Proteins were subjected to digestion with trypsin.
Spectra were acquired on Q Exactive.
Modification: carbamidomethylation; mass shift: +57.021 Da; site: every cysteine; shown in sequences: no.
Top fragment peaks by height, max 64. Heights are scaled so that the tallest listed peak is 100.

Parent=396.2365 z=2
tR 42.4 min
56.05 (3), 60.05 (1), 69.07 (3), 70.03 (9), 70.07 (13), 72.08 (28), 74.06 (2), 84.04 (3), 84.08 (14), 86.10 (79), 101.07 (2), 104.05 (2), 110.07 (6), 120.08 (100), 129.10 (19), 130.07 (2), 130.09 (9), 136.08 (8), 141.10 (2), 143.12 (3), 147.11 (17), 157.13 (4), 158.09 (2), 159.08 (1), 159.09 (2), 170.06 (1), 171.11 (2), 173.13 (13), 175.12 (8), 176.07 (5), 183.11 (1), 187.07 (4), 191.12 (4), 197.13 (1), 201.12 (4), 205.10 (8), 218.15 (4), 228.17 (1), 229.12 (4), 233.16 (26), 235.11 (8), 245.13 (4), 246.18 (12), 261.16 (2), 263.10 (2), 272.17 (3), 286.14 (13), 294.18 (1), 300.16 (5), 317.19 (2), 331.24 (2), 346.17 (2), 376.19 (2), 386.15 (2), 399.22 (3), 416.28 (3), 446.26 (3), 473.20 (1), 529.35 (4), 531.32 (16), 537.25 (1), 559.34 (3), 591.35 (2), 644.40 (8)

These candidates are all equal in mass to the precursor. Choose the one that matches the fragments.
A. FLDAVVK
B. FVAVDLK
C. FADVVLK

FLDAVVK, candidate A. Matches among the b and y ions: 7 for A, 2 for B and 2 for C.

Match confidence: 98%
Fragment annotation: imm F 120.08, imm L/I 86.10, imm V 72.08, a2 233.16, y1-H2O 129.10, y1 147.11, y5 531.32, imm K-NH3 84.08, int. DAV 286.14, y2 246.18, y1-NH3 130.09, y6 644.40, int. LDA 300.16, int. LD-CO 201.12, int. DA 187.07, int. LD 229.12, int. AV-CO 143.12, y4 416.28, int. LDAV 399.22, b2 261.16, b3 376.19, int. AV 171.11, int. DA-CO 159.08, y2-H2O 228.17